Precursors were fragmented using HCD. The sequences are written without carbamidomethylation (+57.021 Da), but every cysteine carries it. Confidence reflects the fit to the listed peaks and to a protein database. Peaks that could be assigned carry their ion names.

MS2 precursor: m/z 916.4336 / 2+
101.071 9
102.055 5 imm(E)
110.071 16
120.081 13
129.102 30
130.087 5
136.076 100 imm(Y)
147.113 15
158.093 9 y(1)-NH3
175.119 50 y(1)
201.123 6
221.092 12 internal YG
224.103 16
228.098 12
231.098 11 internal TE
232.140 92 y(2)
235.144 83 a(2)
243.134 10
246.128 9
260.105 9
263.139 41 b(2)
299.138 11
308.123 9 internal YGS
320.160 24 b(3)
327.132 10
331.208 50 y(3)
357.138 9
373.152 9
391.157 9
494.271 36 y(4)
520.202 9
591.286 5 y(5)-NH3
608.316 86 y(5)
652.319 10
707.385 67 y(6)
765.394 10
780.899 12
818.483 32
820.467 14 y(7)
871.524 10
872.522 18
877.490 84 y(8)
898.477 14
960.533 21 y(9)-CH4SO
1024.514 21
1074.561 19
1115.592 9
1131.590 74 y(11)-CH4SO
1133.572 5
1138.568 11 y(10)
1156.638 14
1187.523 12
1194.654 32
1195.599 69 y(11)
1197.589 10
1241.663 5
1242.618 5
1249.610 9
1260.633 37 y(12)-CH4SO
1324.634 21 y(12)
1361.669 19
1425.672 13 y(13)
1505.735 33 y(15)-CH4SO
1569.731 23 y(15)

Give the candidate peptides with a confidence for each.
VYGSTEGNM[+15.9949]GLVNYVGR
Match probability: 99%

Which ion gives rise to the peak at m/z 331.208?
m/z 331.208, ion y(3), the last 3 residues (VGR), charge 1+.

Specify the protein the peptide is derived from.
Long-chain fatty acid transport protein 5 (SLC27A5, Q9Y2P5), residues 431 to 447.

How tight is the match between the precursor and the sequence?
The theoretical m/z is 916.4358, which gives an error of -2.4 ppm.

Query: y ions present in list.
y1, y2, y3, y4, y5, y6, y7, y8, y10, y11, y12, y13 and y15.